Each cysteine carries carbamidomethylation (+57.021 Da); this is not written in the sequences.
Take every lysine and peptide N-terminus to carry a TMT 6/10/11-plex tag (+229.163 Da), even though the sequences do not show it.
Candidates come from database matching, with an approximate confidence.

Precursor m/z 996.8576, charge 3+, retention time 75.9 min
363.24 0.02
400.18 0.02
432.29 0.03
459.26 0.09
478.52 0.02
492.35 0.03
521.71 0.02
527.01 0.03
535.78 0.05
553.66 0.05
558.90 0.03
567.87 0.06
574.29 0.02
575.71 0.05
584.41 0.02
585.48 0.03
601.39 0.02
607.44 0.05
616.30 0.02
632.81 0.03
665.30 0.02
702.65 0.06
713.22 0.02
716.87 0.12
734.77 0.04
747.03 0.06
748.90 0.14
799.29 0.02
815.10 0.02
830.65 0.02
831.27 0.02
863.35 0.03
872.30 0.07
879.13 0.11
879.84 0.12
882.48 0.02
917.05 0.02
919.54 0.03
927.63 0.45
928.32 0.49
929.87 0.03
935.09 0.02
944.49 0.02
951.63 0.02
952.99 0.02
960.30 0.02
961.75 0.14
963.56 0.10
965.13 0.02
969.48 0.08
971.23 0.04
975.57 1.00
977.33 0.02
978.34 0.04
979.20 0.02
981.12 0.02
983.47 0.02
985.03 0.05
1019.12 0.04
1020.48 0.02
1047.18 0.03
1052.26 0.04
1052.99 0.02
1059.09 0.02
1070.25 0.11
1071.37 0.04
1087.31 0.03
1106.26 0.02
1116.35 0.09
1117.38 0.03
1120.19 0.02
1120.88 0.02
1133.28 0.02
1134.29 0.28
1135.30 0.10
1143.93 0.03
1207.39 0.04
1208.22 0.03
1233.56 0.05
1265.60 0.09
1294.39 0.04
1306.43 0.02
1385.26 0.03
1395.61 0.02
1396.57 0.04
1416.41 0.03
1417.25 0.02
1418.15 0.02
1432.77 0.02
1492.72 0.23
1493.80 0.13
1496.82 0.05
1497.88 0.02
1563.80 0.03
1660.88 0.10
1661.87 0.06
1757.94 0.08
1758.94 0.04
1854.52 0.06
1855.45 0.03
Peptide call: M(ox)KEPSSPPPAPTSSTFGLQDGNLR (0.99)
Mods: oxidation on M1; Elemental formula: C124[13C]8H212N32[15N]2O42S; Monoisotopic mass: 2987.5428 Da; Error: +2.7 ppm; Explained intensity: 31%; Bonds covered: 10 of 23; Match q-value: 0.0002; Protein match: MICOS complex subunit MIC25 (CHCHD6, Q9BRQ6); Position in protein: 38-61; Measured neutral mass: 2987.551 Da
Assigned peaks: 432.29 = b3++, 459.26 = y4, 567.87 = b6++, 574.29 = y5, 616.30 = b7++, 747.03 = y14++, 748.90 = b10++, 863.35 = b3, 872.30 = y8, 879.84 = y17++, 928.32 = y18++, 1265.60 = b20++, 1395.61 = y13, 1492.72 = y14, 1493.80 = y14 13C, 1496.82 = b10, 1497.88 = b10 13C, 1563.80 = y15, 1660.88 = y16, 1661.87 = y16 13C, 1757.94 = y17, 1758.94 = y17 13C

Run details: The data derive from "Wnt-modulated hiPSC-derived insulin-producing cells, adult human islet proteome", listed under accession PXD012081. This sample is of Homo sapiens origin. Protein cleavage by trypsin. The spectra come from Orbitrap Fusion, and fragmentation was by CID. Low-resolution MS/MS; allow 0.5 m/z on fragment masses.